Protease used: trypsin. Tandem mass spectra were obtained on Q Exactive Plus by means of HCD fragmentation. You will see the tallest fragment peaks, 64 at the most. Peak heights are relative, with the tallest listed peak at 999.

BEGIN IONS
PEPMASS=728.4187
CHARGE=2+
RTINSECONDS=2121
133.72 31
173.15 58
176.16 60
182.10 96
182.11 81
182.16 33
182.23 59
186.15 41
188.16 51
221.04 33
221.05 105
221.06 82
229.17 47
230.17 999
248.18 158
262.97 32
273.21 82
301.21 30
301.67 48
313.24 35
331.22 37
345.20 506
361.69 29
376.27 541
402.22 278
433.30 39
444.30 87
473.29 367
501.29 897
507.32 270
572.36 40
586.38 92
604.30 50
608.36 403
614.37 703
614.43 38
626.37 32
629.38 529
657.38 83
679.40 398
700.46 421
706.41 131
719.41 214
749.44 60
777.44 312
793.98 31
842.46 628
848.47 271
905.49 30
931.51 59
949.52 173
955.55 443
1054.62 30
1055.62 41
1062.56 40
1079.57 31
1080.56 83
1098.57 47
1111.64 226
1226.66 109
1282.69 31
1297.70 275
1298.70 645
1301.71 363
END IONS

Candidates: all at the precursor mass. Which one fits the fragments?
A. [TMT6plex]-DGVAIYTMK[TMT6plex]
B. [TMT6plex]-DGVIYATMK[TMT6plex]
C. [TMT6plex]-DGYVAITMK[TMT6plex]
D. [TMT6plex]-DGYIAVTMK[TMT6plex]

The peptide is [TMT6plex]-DGVIYATMK[TMT6plex] (B). Matching b and y ions: 12 for A, 16 for B, 10 for C and 10 for D.

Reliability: 0.99
Assigned peaks:
ion	m/z
cleaved tag	230.17
b3	501.29
b4	614.37
y5	842.46
y1	376.27
b1	345.20
y6	955.55
y3	608.36
y4	679.40
a3	473.29
b5	777.44
b2	402.22
b6	848.47
y2	507.32
y8	1111.64
p-H2O²⁺	719.41
b7	949.52
a4	586.38
b8	1080.56
a5	749.44
b7-H2O	931.51
b8-H2O	1062.56
y7	1054.62